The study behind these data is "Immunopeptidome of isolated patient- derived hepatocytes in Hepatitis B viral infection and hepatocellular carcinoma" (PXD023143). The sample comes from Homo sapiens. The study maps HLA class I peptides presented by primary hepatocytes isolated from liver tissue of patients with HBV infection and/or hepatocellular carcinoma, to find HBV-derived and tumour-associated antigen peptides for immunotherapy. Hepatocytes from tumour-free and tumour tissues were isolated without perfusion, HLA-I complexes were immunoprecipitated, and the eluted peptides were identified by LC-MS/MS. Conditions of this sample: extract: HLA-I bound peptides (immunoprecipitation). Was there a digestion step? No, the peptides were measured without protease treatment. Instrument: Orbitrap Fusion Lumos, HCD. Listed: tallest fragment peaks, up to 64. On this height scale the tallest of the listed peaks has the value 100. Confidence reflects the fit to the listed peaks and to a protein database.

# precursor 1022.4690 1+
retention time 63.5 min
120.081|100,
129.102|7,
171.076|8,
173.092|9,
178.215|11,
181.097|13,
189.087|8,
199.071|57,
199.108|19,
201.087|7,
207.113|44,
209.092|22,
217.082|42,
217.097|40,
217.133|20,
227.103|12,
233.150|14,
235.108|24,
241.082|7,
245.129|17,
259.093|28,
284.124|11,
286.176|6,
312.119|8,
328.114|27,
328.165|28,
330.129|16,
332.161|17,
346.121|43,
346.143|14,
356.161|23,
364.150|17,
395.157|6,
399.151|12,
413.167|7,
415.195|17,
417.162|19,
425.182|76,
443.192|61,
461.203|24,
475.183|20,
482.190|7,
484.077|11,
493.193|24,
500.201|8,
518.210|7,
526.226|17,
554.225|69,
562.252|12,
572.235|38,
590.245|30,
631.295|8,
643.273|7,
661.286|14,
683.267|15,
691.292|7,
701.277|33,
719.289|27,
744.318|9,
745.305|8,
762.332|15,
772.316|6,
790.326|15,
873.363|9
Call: EPFSEEATL (very strong)
Modified residues: none | Elemental formula: C45H67N9O18 | Explained intensity: 42% | Cleavages seen: 5 of 8 | Order taken from the database: E1-P2, F3-S4, T8-L9
Labelled peaks: {"imm. F": 120.08, "a2": 199.11, "b2": 227.10, "y2": 233.15, "y3-H2O": 286.18, "internal EEA-H2O": 312.12, "internal EEA": 330.13, "internal PFS": 332.16, "internal FSE-H2O": 346.14, "internal FSE": 364.15, "internal SEEA": 417.16, "b4-H2O": 443.19, "b4": 461.20, "internal FSEE": 493.19, "a5": 562.25, "b5-H2O": 572.24, "b5": 590.25, "y6-H2O": 631.30, "internal PFSEEA": 661.29, "a6": 691.29, "b6-H2O": 701.28, "b6": 719.29, "a7": 762.33, "b7-H2O": 772.32, "b7": 790.33, "b8-H2O": 873.36}